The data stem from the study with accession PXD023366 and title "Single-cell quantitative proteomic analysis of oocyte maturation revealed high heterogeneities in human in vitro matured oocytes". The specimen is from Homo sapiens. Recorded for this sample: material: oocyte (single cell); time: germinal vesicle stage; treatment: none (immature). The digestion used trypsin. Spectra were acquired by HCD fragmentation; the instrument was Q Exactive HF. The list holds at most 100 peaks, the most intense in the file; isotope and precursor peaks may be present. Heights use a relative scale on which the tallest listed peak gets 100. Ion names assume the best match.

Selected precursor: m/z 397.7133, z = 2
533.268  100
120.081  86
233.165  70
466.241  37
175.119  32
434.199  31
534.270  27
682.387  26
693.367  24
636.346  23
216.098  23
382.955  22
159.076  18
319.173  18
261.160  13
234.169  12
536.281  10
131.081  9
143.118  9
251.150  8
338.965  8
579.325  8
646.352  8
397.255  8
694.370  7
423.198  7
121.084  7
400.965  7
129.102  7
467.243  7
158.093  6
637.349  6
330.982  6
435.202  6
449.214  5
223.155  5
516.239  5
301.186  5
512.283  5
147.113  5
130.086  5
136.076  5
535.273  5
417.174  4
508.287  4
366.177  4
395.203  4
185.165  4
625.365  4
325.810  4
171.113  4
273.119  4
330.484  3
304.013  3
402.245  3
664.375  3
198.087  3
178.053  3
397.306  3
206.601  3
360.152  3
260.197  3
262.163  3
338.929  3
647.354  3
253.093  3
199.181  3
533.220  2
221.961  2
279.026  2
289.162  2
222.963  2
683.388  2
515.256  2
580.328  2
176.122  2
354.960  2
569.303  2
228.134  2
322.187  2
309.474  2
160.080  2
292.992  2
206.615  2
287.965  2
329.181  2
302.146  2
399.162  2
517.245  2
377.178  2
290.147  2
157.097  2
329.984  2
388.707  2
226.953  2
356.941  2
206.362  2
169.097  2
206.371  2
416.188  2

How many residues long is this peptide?
The peptide is 8 residues long.

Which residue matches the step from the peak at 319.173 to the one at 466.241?
The gap amounts to 147.068; the matching residue is phenylalanine (F) at residue mass 147.068.

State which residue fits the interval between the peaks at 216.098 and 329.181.
A difference of 113.083 is observed; it matches leucine or isoleucine (L/I), residue mass 113.084.

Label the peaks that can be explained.
mz,ion
175.119,y1
319.173,y3
466.241,y4
579.325,y5
636.346,y6
693.367,y7
159.076,b2
216.098,b3
329.181,b4
533.268,b6
158.093,y1-NH3
302.146,y3-NH3
449.214,y4-NH3
198.087,b3-H2O
515.256,b6-H2O
131.081,a2
301.186,a4
388.707,prec-H2O^2
143.118,GL-CO internal
171.113,GL internal
228.134,GGL internal
233.165,LF-CO internal
261.160,LF internal
120.081,F immonium
121.084,F immonium+i
160.080,b2+i
176.122,y1+i
234.169,LF-CO internal+i
262.163,LF internal+i
467.243,y4+i
534.270,b6+i
535.273,b6+2i
580.328,y5+i
637.349,y6+i
694.370,y7+i

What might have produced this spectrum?
TGGLFGSR
Match confidence: 99%

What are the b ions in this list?
b2, b3, b4 and b6.

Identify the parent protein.
Probable ATP-dependent RNA helicase DDX4 (DDX4, Q9NQI0), residues 178 to 185.